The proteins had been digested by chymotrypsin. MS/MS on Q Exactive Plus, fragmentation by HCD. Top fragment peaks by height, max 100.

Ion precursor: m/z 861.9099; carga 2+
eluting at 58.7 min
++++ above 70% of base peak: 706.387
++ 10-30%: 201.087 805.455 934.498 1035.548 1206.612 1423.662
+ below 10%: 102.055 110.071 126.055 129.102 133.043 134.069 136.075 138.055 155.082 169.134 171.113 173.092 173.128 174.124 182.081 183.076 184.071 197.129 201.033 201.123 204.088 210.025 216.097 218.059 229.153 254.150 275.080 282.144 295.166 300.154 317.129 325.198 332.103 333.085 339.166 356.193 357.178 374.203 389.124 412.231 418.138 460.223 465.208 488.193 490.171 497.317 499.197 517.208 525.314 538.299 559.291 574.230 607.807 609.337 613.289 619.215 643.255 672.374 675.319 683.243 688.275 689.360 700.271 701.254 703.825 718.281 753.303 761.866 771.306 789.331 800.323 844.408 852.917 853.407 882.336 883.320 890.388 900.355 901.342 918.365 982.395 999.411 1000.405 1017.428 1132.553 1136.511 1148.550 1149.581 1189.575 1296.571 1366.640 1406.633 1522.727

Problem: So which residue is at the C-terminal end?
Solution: Tyrosine, written Y.

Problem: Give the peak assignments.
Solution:
| m/z | ion |
|---|---|
| 182.08 | y1 +Y |
| 295.17 | y2 +L |
| 538.30 | y4 +RS |
| 609.34 | y5 +A |
| 706.39 | y6 +P |
| 805.46 | y7 +V |
| 934.50 | y8 +E |
| 1035.55 | y9 +T |
| 1149.58 | y10 +N |
| 1206.61 | y11 +G |
| 1366.64 | y12 +C[Carbamidomethyl] |
| 1423.66 | y13 +G |
| 1522.73 | y14 +V |
| 761.87 | y14++ |
| 201.09 | b2 +EA |
| 300.15 | b3 +V |
| 357.18 | b4 +G |
| 517.21 | b5 +C[Carbamidomethyl] |
| 574.23 | b6 +G |
| 688.28 | b7 +N |
| 789.33 | b8 +T |
| 918.37 | b9 +E |
| 1017.43 | b10 +V |
| 689.36 | y6-NH3 |
| 1132.55 | y10-NH3 |
| 1189.58 | y11-NH3 |
| 675.32 | y12-NH3++ |
| 1406.63 | y13-NH3 |
| 703.83 | y13-NH3++ |
| 183.08 | b2-H2O |
| 282.14 | b3-H2O |
| 339.17 | b4-H2O |
| 499.20 | b5-H2O |
| 771.31 | b8-H2O |
| 900.36 | b9-H2O |
| 901.34 | b9-NH3 |
| 999.41 | b10-H2O |
| 1000.41 | b10-NH3 |
| 102.06 | a1 |
| 173.09 | a2 |
| 852.92 | precursor-H2O++ |
| 853.41 | precursor-NH3++ |
| 169.13 | int(VP-CO) |
| 171.11 | int(AV) |
| 173.13 | int(SL-CO) |
| 197.13 | int(VP) |
| 201.12 | int(SL) |
| 216.10 | int(NT) |
| 218.06 | int(GC[Carbamidomethyl]) |
| 275.08 | int(GC[Carbamidomethyl]G) |
| 317.13 | int(VGC[Carbamidomethyl]) |
| 325.20 | int(PAR) |
| 332.10 | int(C[Carbamidomethyl]GN) |
| 389.12 | int(GC[Carbamidomethyl]GN) |
| 412.23 | int(PARS) |
| 525.31 | int(PARSL) |
| 133.04 | imm(C(cam)) |
| 136.08 | imm(Y) |

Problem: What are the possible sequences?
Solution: EAVGC[Carbamidomethyl]GNTEVPARSLY
Estimated probability: 99%

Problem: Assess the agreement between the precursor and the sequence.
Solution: Since the calculated m/z is 861.9094, the error works out to +0.6 ppm.

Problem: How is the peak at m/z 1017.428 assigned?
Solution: Identity of m/z 1017.428: b10 - the first 10 residues (EAVGCGNTEV), charge 1+.